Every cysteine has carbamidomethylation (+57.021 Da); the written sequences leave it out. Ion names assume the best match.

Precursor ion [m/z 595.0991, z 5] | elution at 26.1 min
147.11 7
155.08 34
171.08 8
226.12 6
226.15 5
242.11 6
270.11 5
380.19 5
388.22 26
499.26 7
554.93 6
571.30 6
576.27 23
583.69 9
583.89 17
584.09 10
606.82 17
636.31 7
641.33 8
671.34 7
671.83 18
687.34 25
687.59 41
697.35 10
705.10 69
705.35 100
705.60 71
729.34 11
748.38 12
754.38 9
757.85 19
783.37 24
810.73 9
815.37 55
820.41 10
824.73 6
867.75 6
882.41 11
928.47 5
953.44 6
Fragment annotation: 155.08 is b2; 388.22 is y4; 583.89 is y32^5 M+1; 606.82 is y13++; 748.38 is y16++; 882.41 is b10; 584.09 is y32^5 M+2; 820.41 is y18++; 697.35 is y23+++; 583.69 is y32^5; 641.33 is y21+++; 147.11 is y1; 499.26 is y16+++; 671.34 is y14++; 242.11 is int. GSP; 226.12 is b3; 571.30 is y12++; 928.47 is y10
Proposed peptide: GPAGERGSP(+15.99)GPAGPKGSPGEAGRP(+15.99)GEAGLP(+15.99)GAK - unlikely

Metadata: Organism of origin: Homo sapiens. Ancient dental calculus from individuals at archaeological sites in the Eastern Eurasian steppe was analysed by shotgun proteomics to detect dietary milk proteins. The aim was to date the onset of ruminant and horse dairying across about 5000 years. Sample details: material: dental calculus; extract: demineralized, SP3 protein extraction. The peptides come from proteins digested with trypsin. MS used: Q Exactive.